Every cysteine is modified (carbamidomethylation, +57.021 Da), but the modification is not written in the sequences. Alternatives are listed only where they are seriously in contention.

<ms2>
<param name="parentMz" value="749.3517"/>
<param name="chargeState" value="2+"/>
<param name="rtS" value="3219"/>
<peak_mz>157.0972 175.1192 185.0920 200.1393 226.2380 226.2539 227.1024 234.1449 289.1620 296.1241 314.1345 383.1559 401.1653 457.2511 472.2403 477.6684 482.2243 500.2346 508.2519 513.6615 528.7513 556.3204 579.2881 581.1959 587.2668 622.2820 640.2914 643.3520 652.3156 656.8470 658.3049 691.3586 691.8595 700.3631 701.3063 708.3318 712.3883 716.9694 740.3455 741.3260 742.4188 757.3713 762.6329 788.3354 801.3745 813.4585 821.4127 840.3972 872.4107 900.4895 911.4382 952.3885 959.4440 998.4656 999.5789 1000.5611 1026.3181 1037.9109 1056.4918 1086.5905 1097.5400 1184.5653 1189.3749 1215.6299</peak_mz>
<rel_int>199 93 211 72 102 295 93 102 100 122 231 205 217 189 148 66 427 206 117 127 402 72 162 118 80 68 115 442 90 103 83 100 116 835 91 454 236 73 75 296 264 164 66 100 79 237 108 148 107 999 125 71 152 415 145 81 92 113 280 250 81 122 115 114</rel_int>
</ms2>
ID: SPESVSAVSVVS[Phospho]NR, confident, 99%
Chemical formula: C58H101N18O26P
Theoretical neutral mass: 1496.6872 Da
Matched intensity: 63%
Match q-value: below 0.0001
Peak assignments: 175.1192 (y1), 289.1620 (y2), 741.3260 (y6), 840.3972 (y7), 911.4382 (y8), 998.4656 (y9), 1097.5400 (y10), 1184.5653 (y11), 185.0920 (b2), 314.1345 (b3), 401.1653 (b4), 500.2346 (b5), 587.2668 (b6), 658.3049 (b7), 757.3713 (b8), 457.2511 (y4-H3PO4), 556.3204 (y5-H3PO4), 643.3520 (y6-H3PO4), 742.4188 (y7-H3PO4), 813.4585 (y8-H3PO4), 900.4895 (y9-H3PO4), 1086.5905 (y11-H3PO4), 1215.6299 (y12-H3PO4), 656.8470 (y13-H3PO4^2), 296.1241 (b3-H2O), 383.1559 (b4-H2O), 482.2243 (b5-H2O), 640.2914 (b7-H2O), 157.0972 (a2), 472.2403 (a5), 700.3631 (p-H3PO4^2), 740.3455 (p-H2O^2), 227.1024 (internal PE)

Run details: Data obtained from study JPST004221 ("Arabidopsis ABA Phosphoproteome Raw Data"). Organism: Arabidopsis thaliana. Conditions of this sample: strain: Col-0; genotype: wild type; material: root; treatment: abscisic acid (ABA); dose: 50 µM; time: 0 min; extract: phosphopeptide enrichment (HAMMOC). Proteins were cut into peptides with trypsin. The spectra come from Q Exactive, and fragmentation was by HCD.